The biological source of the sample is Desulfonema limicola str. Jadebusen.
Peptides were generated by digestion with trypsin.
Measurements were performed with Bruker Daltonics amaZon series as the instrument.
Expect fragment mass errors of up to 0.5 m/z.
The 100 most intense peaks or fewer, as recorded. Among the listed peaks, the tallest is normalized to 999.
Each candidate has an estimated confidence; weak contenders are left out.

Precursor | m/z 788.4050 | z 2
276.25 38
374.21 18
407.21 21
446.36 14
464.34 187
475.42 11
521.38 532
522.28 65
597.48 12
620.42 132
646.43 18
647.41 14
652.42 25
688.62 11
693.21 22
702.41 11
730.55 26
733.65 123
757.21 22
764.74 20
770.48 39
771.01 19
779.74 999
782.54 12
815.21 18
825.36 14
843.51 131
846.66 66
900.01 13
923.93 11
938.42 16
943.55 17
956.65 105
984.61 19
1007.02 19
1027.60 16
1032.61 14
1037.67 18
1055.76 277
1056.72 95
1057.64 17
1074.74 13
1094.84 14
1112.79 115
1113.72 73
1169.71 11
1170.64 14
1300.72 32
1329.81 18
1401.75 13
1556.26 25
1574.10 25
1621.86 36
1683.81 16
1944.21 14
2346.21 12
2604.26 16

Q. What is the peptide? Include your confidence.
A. ASDIDEVILVGGMTR (99%)

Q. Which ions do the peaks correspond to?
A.
mz,ion
276.25,y2+
407.21,y3+
464.34,y4+
521.38,y5+
522.28,y5+ M+1
620.42,y6+
730.55,b7+
733.65,y7+
779.74,prec-H2O++
843.51,b8+
846.66,y8+
956.65,b9+
1037.67,b10-H2O+
1055.76,b10+
1112.79,b11+
1113.72,b11+ M+1
1169.71,b12+
1300.72,b13+